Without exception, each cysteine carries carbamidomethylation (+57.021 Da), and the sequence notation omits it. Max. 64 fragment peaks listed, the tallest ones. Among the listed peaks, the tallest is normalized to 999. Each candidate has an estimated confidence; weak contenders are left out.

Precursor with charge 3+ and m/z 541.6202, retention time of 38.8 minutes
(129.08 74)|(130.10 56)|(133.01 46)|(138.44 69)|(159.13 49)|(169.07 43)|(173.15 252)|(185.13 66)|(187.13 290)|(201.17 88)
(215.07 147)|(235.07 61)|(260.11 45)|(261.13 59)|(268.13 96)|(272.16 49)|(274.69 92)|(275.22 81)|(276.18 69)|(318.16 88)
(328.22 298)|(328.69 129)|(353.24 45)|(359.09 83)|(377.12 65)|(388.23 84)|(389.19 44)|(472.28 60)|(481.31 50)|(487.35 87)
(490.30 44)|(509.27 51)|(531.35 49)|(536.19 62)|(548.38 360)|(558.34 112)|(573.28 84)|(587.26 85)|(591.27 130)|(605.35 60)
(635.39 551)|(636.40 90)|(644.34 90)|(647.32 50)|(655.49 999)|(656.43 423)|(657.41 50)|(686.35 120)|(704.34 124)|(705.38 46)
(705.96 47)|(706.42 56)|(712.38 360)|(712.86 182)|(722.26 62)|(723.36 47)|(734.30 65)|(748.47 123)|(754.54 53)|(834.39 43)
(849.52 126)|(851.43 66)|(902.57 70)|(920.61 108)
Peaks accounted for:
275.22  y3+ +GAK
388.23  y4+ +L
487.35  y5+ +V
558.34  y6+ +A
655.49  y7+ +P
328.22  y7++
754.54  y8+ +V
536.19  b5+
635.39  b6+ +V
722.26  b7+ +S
201.17  y2-NH3+
704.34  b7-H2O+
636.40  b6+ iso1
656.43  y7+ iso1
705.38  b7-H2O+ iso1
Match: FEDGSVSFVPAVLGAK
Confidence in the match: 0.99
Mods: none
Chemical formula: C75H115N17O23
Explained intensity: 41%
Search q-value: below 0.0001
Protein: Large ribosomal subunit protein uL2 (rpl2, A9A141)
Location: 62-77
Protein's organism: Nitrosopumilus maritimus
Neutral mass: 1621.839 Da

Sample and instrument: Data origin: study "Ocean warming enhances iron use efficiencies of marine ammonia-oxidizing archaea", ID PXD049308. The origin of the sample is Nitrosopumilus maritimus SCM1. Sample details: strain: SCM1; material: whole cells; medium: trace metal clean medium with 1 mM ammonia. The digesting enzyme was trypsin. Recorded on Orbitrap Fusion. Fragment masses are of low resolution, good to about 0.5 m/z.